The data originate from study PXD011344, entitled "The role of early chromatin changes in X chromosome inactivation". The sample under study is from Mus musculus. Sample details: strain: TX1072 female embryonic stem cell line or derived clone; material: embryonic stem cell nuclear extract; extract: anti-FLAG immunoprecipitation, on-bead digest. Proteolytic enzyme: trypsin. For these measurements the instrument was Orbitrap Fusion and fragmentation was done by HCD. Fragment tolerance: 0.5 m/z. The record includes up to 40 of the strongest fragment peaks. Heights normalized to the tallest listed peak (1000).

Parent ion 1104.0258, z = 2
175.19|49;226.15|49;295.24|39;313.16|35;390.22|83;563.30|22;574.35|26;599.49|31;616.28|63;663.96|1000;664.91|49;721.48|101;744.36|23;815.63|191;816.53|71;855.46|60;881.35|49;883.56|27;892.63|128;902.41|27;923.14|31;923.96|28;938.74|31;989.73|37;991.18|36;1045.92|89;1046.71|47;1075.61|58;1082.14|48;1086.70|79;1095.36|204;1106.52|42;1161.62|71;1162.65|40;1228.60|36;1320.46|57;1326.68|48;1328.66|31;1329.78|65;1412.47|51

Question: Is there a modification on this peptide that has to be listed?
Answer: None.

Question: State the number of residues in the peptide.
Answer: 21 residues in total.

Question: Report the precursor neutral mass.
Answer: (m/z − 1.00728) × 2 = 2206.037 Da.

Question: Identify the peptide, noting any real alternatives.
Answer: FFEAAAEDGAGLQRQPETGGR
Confidence in the match: firm, 99%

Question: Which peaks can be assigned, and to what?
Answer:
| m/z | ion |
|---|---|
| 175.19 | y1 |
| 295.24 | b2 |
| 390.22 | y4 |
| 616.28 | y6 |
| 663.96 | y13 2+ |
| 721.48 | y14 2+ |
| 744.36 | y7 |
| 881.35 | b8 |
| 892.63 | y18 2+ |
| 1095.36 | prec-H2O 2+ |
| 1161.62 | b12-H2O |
| 1162.65 | b12-H2O isotope |
| 1326.68 | y13 |

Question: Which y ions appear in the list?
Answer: y1, y4, y6, y7, y13, y14 and y18.

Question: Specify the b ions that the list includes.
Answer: b2 and b8.